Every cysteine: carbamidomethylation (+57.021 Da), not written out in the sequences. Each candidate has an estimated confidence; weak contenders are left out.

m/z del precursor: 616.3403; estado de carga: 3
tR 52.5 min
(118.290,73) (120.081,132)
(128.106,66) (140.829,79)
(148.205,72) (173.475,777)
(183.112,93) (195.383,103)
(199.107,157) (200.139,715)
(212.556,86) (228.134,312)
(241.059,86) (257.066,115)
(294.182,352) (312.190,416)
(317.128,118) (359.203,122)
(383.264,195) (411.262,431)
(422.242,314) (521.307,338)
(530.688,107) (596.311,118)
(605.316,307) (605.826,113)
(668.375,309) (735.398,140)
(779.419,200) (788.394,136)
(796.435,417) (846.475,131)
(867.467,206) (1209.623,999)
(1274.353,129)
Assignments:
- y3 +FQK, 422.242
- y4 +V, 521.307
- y5 +F, 668.375
- y6 +Q, 796.435
- y7 +A, 867.467
- y11, 1209.623
- y11++, 605.316
- b2 +NI, 228.134
- y11-H2O++, 596.311
- a2, 200.139
- int(PT), 199.107
- int(IPT-H2O), 294.182
- int(IPT), 312.190
- int(PTIV), 411.262
- imm. F, 120.081
Top candidate: NIPTIVPGSTAQFVFQK
How sure: very likely, 90%
Competing matches: -
Modifications: none | Calculated monoisotopic mass: 1845.9989 Da | Intensity explained: 65% | Bond coverage: 7 of 16 | Order not shown by the fragments: N1-I2, P3-V6, P7-T10, F15-K17

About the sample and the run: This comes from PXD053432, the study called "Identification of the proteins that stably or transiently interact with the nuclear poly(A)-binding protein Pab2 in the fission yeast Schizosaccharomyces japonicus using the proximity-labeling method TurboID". This sample is of Schizosaccharomyces japonicus origin. Cells lysed in RIPA buffer; biotinylated proteins captured on streptavidin beads, trypsin-digested, desalted on SOLAµ plates; label-free nanoLC-MS/MS (Easy-nLC 1200, 60-min C18 gradient) on Orbitrap Fusion; MaxQuant search. Recorded for this sample: material: vegetative cells; genotype: Pab2-TurboID fusion; treatment: bait: Pab2-TurboID proximity labeling; extract: streptavidin enrichment of biotinylated proteins. Cleavage enzyme: trypsin. Setup: Orbitrap Fusion, HCD.